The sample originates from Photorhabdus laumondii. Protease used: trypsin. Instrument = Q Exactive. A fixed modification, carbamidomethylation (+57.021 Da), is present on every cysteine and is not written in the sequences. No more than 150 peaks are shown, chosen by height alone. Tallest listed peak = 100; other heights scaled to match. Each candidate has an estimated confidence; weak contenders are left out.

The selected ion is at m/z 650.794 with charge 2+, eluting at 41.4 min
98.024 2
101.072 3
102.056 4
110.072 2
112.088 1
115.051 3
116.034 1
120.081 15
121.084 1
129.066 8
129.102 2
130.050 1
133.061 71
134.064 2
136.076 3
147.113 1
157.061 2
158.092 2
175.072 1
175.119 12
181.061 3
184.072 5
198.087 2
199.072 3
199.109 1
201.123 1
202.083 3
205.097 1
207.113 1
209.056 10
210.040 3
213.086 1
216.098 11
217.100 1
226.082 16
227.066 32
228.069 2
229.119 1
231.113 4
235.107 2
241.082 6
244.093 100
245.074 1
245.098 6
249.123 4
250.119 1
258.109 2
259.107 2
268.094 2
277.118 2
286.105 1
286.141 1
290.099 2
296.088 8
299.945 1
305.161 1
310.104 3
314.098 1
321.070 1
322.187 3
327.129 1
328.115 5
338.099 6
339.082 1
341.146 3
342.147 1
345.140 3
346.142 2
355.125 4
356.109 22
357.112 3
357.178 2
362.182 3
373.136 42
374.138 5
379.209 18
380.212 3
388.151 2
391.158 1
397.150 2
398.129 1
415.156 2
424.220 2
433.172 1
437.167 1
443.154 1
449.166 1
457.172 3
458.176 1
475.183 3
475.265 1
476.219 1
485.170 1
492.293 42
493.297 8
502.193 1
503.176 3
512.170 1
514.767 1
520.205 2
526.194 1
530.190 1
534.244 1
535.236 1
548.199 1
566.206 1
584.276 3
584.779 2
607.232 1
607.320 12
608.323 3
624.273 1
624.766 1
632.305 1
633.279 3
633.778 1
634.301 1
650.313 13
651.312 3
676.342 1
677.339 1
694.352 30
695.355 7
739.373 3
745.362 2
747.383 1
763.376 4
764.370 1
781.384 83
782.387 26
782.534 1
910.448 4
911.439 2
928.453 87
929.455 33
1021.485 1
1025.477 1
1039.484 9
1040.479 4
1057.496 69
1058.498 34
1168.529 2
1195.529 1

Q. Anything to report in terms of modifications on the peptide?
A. No, there is none to report.

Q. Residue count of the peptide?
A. Length: 11 residues.

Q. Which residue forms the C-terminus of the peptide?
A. R = arginine.

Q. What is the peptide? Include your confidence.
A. DQEFSSDLGFR, 99%

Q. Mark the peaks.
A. 101.072 Q immonium; 102.056 E immonium; 112.088 R-NH3 immonium; 120.081 F immonium; 121.084 F immonium 13C; 157.061 internal-SS-H2O; 158.092 y1-NH3; 175.072 internal-SS; 175.119 y1; 201.123 internal-DL-CO; 205.097 internal-GF; 207.113 internal-FS-CO; 216.098 a2; 217.100 internal-FS-H2O; 226.082 b2-H2O; 227.066 b2-NH3; 228.069 b2-NH3 13C; 229.119 internal-DL; 235.107 internal-FS; 244.093 b2; 245.098 b2 13C; 249.123 internal-EF-CO; 258.109 internal-QE; 259.107 internal-EF-H2O; 277.118 internal-EF; 286.141 internal-DLG; 290.099 internal-SSD; 305.161 y2-NH3; 322.187 y2; 345.140 a3; 355.125 b3-H2O; 356.109 b3-NH3; 357.112 b3-NH3 13C; 362.182 y3-NH3; 373.136 b3; 374.138 b3 13C; 379.209 y3; 380.212 y3 13C; 437.167 internal-FSSD; 475.265 y4-NH3; 492.293 y4; 493.297 y4 13C; 502.193 b4-H2O; 503.176 b4-NH3; 520.205 b4; 584.276 y10-H2O^2; 584.779 y10-H2O^2 13C; 607.232 b5; 607.320 y5; 608.323 y5 13C; 676.342 y6-H2O; 677.339 y6-H2O 13C; 694.352 y6; 695.355 y6 13C; 763.376 y7-H2O; 764.370 y7-H2O 13C; 781.384 y7; 782.387 y7 13C; 910.448 y8-H2O; 911.439 y8-H2O 13C; 928.453 y8; 929.455 y8 13C; 1039.484 y9-H2O; 1040.479 y9-H2O 13C; 1057.496 y9; 1058.498 y9 13C; 1168.529 y10-NH3

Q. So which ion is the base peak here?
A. You are looking at b2 at m/z 244.093, which corresponds to the first 2 residues (DQ), charge 1+.

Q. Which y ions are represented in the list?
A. y1, y2, y3, y4, y5, y6, y7, y8 and y9.

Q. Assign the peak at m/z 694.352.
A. The ion at m/z 694.352 is y6, corresponding to the last 6 residues (SDLGFR), charge 1+.

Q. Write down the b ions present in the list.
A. b2, b3, b4 and b5.